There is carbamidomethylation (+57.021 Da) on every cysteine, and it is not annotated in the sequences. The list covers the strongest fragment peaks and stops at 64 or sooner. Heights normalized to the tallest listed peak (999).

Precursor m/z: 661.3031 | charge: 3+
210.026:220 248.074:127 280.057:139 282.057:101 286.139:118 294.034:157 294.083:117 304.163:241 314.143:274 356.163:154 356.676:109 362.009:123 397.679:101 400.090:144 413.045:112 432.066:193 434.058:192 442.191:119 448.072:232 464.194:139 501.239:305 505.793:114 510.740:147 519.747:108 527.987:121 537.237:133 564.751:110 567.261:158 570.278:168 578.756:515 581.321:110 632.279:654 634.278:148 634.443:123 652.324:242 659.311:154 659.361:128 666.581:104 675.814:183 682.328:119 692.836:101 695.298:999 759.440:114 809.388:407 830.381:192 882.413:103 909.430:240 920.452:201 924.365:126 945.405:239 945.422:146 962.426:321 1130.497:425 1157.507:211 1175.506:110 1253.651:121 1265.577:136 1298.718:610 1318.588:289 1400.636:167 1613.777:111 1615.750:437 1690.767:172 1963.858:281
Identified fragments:
304.163 y2 +ER
695.298 y5 +EFD
909.430 y7 +TI
675.814 y11^2
501.239 b4
632.279 b5 +M
830.381 b7 +PT
945.405 b8 +D
537.237 b9^2 +Q
510.740 y8-17^2
356.163 b6-18^2
464.194 b8-18^2
578.756 b10-18^2
442.191 internal PTDQ
Assignment: SRQEMPTDQTIEFDER (good, 90%)
Molecular formula: C81H128N24O32S
Theoretical neutral mass: 1980.8847 Da
Mass error: +1.4 ppm
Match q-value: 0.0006
Neutral mass: 1980.887 Da
Order taken from the database: S1-E4, P6-T7, T10-I11, E12-D14, E15-R16

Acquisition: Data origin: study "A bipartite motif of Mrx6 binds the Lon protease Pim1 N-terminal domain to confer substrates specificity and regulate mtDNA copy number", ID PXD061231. The material is from Saccharomyces cerevisiae. Conditions of this sample: material: mitochondria. The sample was digested using trypsin. Mass spectrometer: impact II. Note that fragments of known charge are reported as if singly charged.